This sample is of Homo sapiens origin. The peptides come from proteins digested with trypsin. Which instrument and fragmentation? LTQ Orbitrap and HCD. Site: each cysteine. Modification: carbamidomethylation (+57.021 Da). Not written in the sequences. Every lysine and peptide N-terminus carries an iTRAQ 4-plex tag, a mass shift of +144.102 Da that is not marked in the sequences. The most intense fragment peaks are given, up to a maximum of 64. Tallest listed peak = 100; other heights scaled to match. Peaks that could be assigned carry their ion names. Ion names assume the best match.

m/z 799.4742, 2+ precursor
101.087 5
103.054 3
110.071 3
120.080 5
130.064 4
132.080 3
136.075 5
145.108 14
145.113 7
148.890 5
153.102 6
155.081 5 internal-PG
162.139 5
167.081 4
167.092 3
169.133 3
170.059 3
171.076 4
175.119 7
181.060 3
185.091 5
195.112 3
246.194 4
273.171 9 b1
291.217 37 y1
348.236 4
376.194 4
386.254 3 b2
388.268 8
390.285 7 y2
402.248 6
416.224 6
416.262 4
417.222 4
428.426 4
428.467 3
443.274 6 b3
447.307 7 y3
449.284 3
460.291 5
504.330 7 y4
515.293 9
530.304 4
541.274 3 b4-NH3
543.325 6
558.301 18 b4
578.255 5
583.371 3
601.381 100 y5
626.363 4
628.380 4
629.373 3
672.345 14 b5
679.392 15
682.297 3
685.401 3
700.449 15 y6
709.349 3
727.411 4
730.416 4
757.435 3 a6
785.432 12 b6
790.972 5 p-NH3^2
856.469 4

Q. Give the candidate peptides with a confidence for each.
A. QIGDNLIVPGGVK
Chance of being right: 99%

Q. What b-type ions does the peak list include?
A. b1, b2, b3, b4, b5 and b6.

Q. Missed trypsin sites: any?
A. No site was missed.